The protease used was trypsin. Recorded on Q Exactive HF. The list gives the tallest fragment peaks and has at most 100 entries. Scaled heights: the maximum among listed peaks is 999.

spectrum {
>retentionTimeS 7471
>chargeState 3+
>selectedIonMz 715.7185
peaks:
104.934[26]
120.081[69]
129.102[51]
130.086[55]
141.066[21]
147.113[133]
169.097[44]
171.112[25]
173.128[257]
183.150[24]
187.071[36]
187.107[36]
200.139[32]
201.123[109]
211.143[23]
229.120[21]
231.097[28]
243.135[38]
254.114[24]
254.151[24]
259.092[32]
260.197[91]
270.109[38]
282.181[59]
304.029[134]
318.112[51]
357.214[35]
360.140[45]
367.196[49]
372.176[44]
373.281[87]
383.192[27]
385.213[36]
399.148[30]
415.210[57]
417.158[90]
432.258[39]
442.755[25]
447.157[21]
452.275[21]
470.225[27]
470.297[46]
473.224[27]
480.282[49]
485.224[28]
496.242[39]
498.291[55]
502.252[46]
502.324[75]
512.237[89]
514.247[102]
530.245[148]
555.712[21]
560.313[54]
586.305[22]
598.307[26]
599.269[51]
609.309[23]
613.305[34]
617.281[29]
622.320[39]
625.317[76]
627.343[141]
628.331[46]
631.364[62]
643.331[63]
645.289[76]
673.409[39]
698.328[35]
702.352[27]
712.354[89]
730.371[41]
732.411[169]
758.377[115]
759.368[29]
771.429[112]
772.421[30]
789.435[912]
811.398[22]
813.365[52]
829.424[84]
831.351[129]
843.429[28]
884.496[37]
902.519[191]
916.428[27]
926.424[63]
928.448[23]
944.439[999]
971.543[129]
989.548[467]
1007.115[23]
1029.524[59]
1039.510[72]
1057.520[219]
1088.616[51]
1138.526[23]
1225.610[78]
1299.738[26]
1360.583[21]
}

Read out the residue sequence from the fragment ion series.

In neutral form, the 3+ precursor at m/z 715.7185 has a mass of 2144.134 Da.

y ions, from the C-terminus, starting at water plus a proton (19.018):
y1 147.113: +128.095 = K
y2 260.197: +113.084 = L/I
y3 373.281: +113.084 = L/I
y4 502.324: +129.043 = E
y5 631.364: +129.040 = E
y6 732.411: +101.047 = T
y7 789.435: +57.024 = G
y8 902.519: +113.084 = L/I
y9 989.548: +87.029 = S
y10 1088.616: +99.068 = V
Interval from the last y ion to the full peptide (MH+): 1056.52 = a stretch that the mass alone does not identify

b series from the N-terminal end, starting value H+ (1.007):
b2 211.143: +210.136 = tentatively L/I + P, order unknown
b4 385.213: +174.070 = a mass that would fit S + S
b5 498.291: +113.078 = L/I
b6 627.343: +129.052 = E
b7 758.377: +131.034 = M
b8 829.424: +71.047 = A
b9 944.439: +115.015 = D
b10 1057.520: +113.081 = L/I

From these steps alone: [210.136 Da][174.070 Da]LEMADLVSLGTEELLK. Mass does not tell L from I, so L stands for either.

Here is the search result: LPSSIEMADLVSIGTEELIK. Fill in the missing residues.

- LP: calculated 210.137, observed 210.136
- SS: calculated 174.064, observed 174.070
The whole peptide comes to 2144.129 Da, against 2144.134 measured.

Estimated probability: 99%
Fragment assignments: 147.113 is y1, 260.197 is y2, 373.281 is y3, 502.324 is y4, 631.364 is y5, 732.411 is y6, 789.435 is y7, 902.519 is y8, 989.548 is y9, 1088.616 is y10, 211.143 is b2, 385.213 is b4, 498.291 is b5, 627.343 is b6, 758.377 is b7, 829.424 is b8, 944.439 is b9, 1057.520 is b10, 129.102 is y1-H2O, 130.086 is y1-NH3, 771.429 is y7-H2O, 884.496 is y8-H2O, 442.755 is y8-H2O^2, 971.543 is y9-H2O, 367.196 is b4-H2O, 480.282 is b5-H2O, 811.398 is b8-H2O, 926.424 is b9-H2O, 1039.510 is b10-H2O, 1225.610 is b12-H2O, 183.150 is a2, 357.214 is a4, 470.297 is a5, 1029.524 is a10, 169.097 is internal VS-H2O, 171.112 is internal IG, 173.128 is internal SI-CO, 187.071 is internal AD, 187.107 is internal VS, 201.123 is internal SI, 229.120 is internal DL, 231.097 is internal TE, 243.135 is internal IE, 259.092 is internal EE, 318.112 is internal MAD, 360.140 is internal TEE, 372.176 is internal EEL, 417.158 is internal GTEE, 447.157 is internal EMAD, 473.224 is internal TEEL, 514.247 is internal PSSIE, 645.289 is internal PSSIEM